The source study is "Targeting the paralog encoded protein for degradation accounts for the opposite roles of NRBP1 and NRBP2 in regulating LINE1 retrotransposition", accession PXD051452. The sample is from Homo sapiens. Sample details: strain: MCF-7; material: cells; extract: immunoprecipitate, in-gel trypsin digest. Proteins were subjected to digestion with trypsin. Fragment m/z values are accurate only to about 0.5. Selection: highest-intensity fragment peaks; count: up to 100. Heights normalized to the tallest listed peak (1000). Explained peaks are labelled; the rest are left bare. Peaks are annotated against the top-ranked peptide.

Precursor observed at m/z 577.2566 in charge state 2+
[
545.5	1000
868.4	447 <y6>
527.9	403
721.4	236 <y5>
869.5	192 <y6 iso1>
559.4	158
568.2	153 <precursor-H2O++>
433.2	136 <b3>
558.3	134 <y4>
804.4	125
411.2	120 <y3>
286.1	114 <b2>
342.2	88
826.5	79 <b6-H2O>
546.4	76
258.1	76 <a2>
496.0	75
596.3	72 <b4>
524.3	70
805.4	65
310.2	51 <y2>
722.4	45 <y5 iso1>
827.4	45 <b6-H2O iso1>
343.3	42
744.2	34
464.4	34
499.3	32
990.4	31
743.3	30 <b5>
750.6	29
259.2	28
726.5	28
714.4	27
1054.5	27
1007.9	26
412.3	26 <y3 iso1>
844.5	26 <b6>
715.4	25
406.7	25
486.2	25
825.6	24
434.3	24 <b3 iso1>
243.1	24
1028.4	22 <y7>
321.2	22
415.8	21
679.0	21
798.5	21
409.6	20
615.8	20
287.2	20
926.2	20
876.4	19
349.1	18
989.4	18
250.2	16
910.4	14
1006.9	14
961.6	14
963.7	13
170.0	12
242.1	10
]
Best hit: [Delta:H(2)C(2)]-VC[Carbamidomethyl]M[Oxidation]YFTYK (fairly high)
PTMs: an acetaldehyde adduct on the N-terminus, carbamidomethylation on C2 and oxidation on M3; Calculated mass: 1152.4984 Da; Explained intensity: 42%; Protein: Elongin-C (ELOC, Q15369); Protein positions: 73-80; Species: Homo sapiens; Neutral mass: 1152.499 Da